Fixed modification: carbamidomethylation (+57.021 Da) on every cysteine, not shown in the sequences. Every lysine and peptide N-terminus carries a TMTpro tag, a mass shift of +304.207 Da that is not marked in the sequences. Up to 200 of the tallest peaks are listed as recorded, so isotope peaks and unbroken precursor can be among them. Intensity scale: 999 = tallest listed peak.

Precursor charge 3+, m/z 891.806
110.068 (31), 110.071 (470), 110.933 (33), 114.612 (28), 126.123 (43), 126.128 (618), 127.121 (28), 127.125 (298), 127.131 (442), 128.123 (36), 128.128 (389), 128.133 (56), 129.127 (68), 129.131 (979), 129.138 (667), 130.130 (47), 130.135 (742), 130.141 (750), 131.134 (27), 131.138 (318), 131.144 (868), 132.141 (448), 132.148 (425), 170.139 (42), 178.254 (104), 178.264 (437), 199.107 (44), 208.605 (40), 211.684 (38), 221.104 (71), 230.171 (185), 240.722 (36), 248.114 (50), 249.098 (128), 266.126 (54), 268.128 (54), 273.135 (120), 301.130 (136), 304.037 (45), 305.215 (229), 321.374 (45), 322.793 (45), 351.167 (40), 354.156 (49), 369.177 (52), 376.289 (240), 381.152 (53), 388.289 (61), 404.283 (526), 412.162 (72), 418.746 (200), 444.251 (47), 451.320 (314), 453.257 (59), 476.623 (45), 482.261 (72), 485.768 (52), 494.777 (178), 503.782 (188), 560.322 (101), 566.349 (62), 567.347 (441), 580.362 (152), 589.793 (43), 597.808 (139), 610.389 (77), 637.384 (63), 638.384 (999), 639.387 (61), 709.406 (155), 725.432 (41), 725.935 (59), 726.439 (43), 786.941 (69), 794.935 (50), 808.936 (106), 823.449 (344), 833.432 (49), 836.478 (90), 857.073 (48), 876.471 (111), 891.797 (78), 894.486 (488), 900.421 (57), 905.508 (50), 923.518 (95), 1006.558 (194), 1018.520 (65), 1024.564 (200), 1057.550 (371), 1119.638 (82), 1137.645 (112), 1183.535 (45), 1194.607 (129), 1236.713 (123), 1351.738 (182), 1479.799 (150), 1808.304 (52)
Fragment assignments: y1 451.320 | y2 580.362 | y3 709.406 | y4 823.449 | y5 894.486 | y6 1057.550 | y7 1194.607 | y7++ 597.808 | y15++ 1018.520 | b1 404.283 | b2 567.347 | b3 638.384 | b5 836.478 | b6 923.518 | b7 1024.564 | b8 1137.645 | b9 1236.713 | b10 1351.738 | b11 1479.799 | b12++ 808.936 | y5-H2O 876.471 | b6-H2O 905.508 | b7-H2O 1006.558 | b8-H2O 1119.638 | a1 376.289 | a3 610.389 | internal PT 199.107 | internal QH 266.126 | internal HY-CO 273.135 | internal HY 301.130 | internal DQH 381.152 | imm. H 110.071 | tag ion 305.215 | reporter 126.123 | reporter 126.128 | reporter 127.121 | reporter 127.125 | reporter 127.131 | reporter 128.123 | reporter 128.128 | reporter 128.133 | reporter 129.127 | reporter 129.131 | reporter 129.138 | reporter 130.130 | reporter 130.135 | reporter 130.141 | reporter 131.134 | reporter 131.138 | reporter 131.144 | reporter 132.141 | reporter 132.148 | b3 13C 639.387
Call: VYAPTSTLVDQHYANEEK (high)
Modified residues: only the fixed ones
Share of listed intensity explained: 81%
Bond coverage: 16 of 17
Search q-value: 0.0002

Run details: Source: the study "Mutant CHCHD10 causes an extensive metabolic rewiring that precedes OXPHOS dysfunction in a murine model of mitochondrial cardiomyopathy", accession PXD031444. Source organism: Mus musculus. Experimental condition: material: heart. Digestion of the proteins employed trypsin. Recorded with HCD fragmentation (instrument: Orbitrap Fusion Lumos).